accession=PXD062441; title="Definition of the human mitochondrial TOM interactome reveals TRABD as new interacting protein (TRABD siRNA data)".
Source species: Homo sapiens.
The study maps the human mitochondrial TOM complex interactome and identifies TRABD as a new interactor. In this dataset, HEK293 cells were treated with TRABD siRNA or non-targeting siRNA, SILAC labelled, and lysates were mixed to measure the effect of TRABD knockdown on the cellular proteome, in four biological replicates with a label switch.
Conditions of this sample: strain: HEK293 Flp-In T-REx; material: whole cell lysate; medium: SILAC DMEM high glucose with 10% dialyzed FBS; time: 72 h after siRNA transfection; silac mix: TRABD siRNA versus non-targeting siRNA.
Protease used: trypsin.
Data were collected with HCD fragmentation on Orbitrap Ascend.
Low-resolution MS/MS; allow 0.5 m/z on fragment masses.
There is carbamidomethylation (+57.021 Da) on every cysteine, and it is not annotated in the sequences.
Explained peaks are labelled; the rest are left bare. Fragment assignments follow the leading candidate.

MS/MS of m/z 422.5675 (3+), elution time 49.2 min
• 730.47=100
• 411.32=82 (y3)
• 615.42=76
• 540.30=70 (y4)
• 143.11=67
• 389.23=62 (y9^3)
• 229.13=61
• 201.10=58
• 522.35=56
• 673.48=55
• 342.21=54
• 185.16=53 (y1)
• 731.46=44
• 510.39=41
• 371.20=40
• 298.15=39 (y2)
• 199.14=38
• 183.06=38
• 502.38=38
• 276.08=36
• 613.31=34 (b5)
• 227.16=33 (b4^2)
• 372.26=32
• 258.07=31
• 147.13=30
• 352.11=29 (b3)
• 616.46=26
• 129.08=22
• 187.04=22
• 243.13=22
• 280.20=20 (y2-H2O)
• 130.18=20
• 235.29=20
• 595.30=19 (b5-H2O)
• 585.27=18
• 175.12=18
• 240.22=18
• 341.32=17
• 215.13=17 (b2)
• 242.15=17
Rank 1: TLHTCLELLR[Label:13C(6)15N(4)]
Estimated probability: 0.99
Runners-up: none close
Mods: a heavy SILAC label on R10
Mass error: -2.4 ppm
Intensity explained: 29%
Bonds covered: 9 of 9
From protein: Double-strand break repair protein MRE11 (MRE11, P49959)
Position in protein: 71-80
Observed mass: 1264.681 Da
Residues whose order the peaks leave open: none